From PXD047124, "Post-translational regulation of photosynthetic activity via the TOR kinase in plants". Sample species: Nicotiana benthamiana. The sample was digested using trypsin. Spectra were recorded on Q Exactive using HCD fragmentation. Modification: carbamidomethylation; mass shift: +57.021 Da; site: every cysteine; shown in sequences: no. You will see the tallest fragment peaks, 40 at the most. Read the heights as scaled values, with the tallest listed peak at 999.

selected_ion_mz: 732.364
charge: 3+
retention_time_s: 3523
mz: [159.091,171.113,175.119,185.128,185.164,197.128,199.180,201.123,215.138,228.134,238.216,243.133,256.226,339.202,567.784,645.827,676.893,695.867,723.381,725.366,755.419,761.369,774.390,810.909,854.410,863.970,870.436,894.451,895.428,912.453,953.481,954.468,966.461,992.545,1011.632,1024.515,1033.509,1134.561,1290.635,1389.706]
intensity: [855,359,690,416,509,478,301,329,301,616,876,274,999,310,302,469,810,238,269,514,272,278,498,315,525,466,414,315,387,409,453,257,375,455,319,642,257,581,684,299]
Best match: IAEAADLMQEVAVETFGAMAK
Certainty: very likely, 90%
Elemental formula: C95H155N23O32S2
Matched intensity: 16%
Bond coverage: 5 of 20
Assignments:
1024.515,y10
854.410,y8
725.366,y7
953.481,y9
185.128,b2
201.123,y2-NH3